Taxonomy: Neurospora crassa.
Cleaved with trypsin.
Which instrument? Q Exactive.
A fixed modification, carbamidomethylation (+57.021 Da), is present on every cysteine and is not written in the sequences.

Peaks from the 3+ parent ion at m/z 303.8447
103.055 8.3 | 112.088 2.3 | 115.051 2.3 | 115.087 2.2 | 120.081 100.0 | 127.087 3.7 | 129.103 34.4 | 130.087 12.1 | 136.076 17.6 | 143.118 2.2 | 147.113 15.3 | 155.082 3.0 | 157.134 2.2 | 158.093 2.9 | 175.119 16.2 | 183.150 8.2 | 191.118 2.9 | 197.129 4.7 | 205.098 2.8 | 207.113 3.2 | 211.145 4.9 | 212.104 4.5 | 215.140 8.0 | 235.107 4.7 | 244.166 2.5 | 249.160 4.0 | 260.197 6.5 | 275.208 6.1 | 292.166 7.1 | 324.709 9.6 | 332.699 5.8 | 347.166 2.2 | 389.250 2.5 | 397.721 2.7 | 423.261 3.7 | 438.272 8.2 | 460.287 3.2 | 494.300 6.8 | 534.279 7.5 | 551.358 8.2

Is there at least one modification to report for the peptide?
Negative.

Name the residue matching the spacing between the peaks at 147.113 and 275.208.
Gap 128.095: lysine (K), residue mass 128.095.

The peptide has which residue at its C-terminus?
Lysine, symbol K.

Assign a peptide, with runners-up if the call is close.
FGGPLYKK (confident)

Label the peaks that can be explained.
120.081,imm F
129.103,y1-18
136.076,imm Y
147.113,y1
130.087,y1-17
324.709,y5^2
183.150,int. PL-28
438.272,y3
551.358,y4
292.166,int. YK
275.208,y2
211.145,int. PL
212.104,int. GGP
127.087,int. GP-28
155.082,int. GP
205.098,b2
115.051,int. GG

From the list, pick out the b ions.
b2.